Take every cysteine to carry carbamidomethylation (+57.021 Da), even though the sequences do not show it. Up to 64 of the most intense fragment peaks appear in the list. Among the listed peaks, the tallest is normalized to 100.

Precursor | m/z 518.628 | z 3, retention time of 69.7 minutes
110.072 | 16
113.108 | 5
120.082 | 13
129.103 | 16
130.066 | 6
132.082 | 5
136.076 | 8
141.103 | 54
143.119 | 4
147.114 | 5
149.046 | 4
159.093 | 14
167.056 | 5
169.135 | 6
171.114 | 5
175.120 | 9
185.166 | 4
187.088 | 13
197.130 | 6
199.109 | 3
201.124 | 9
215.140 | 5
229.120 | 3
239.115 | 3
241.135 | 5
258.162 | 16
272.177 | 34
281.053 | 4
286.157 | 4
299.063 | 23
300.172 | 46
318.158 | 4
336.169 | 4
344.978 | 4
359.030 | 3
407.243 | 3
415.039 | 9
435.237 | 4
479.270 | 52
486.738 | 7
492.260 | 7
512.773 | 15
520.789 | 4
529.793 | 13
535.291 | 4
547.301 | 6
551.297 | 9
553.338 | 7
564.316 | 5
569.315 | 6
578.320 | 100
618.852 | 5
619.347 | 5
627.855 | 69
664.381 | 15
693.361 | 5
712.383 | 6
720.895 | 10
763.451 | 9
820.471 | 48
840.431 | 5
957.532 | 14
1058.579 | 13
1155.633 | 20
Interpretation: IWVPTHGVINVYR
P(correct): 99%
Could also be: none found
Chemical formula: C74H112N20O17 | Monoisotopic mass: 1552.8514 Da | Bond coverage: 10 of 12 | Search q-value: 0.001
Assignments:
ion	m/z
y1	175.120
y4	551.297
y5	664.381
y6	763.451
y7	820.471
y8	957.532
y8 2+	479.270
y9	1058.579
y9 2+	529.793
y10	1155.633
y10 2+	578.320
y11 2+	627.855
y12 2+	720.895
b2	300.172
y9-H2O 2+	520.789
y10-H2O 2+	569.315
y11-H2O 2+	618.852
y11-NH3 2+	619.347
y12-NH3 2+	712.383
a2	272.177
internal VP-CO	169.135
internal PT-CO	171.114
internal VP	197.130
internal PT	199.109
internal TH	239.115
internal WV-CO	258.162
internal WV	286.157
internal PTH-H2O	318.158
internal PTH	336.169
internal HGVI	407.243
internal VPTH	435.237
internal PTHGV	492.260
imm. H	110.072
imm. Y	136.076
imm. W	159.093

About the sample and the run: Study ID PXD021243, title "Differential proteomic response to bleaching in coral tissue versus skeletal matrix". Recorded for this sample: organism: Montipora capitata; material: skeletal matrix; treatment: non-bleached. The sample was digested using trypsin. Spectra from Q Exactive, fragmentation method HCD.